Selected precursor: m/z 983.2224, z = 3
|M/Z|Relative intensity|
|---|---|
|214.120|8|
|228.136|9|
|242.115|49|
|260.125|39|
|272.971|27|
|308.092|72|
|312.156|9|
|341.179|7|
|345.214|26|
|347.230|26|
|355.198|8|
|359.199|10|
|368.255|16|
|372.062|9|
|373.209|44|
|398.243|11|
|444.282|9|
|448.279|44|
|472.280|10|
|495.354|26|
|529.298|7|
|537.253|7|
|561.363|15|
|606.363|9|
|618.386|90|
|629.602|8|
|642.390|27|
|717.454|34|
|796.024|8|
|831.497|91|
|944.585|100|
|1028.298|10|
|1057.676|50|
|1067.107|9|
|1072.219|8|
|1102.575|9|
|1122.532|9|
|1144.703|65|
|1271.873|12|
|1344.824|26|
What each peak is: 347.230 is y3, 448.279 is y4, 561.363 is y5, 618.386 is y6, 717.454 is y7, 831.497 is y8, 944.585 is y9, 1057.676 is y10, 1144.703 is y11, 1344.824 is y13, 260.125 is b3, 373.209 is b4, 472.280 is b5, 529.298 is b6, 642.390 is b7, 242.115 is b3-H2O, 355.198 is b4-H2O, 345.214 is a4, 444.282 is a5, 214.120 is internal VN, 228.136 is internal NL
Proposed sequence: STAIVGLTEEFVNLESLSLINVGLTSLK
ID confidence: 0.99
PTMs: none
Chemical formula: C132H223N31O44
Theoretical neutral mass: 2946.6165 Da
Backbone bonds with an ion: 15 of 27
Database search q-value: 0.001
Precursor neutral mass: 2946.645 Da

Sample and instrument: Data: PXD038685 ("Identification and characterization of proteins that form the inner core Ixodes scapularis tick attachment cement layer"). The study covers Ixodes scapularis and Oryctolagus cuniculus. Conditions of this sample: extract: urea protein extract, trypsin digest. The proteins had been digested by trypsin. MS/MS acquired on Q Exactive HF.